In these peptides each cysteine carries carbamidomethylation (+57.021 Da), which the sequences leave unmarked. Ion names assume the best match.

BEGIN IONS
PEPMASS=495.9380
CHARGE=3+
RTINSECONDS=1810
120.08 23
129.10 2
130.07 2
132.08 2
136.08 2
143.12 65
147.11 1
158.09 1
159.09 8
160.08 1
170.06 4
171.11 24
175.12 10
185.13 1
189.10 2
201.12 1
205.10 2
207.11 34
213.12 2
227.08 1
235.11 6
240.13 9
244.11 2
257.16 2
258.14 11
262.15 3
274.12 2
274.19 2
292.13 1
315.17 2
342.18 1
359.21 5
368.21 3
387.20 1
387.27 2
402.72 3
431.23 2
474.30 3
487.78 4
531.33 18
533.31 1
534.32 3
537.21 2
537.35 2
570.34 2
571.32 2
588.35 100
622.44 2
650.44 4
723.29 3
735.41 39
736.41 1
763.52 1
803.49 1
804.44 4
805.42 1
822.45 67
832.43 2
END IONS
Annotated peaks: y1 at 175.12, y2 at 262.15, y4 at 537.21, y5 at 723.29, b5 at 537.35, b6 at 650.44, b7 at 763.52, y1-NH3 at 158.09, a6 at 622.44, W immonium at 159.09
Hits: {"VLRPAIIWCDSR": "90%"}
Share of listed intensity explained: 7%
Bonds covered: 6 of 11
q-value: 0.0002
Neutral mass: 1484.792 Da

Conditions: The proteins had been digested by trypsin. Spectra from Q Exactive HF, fragmentation method HCD.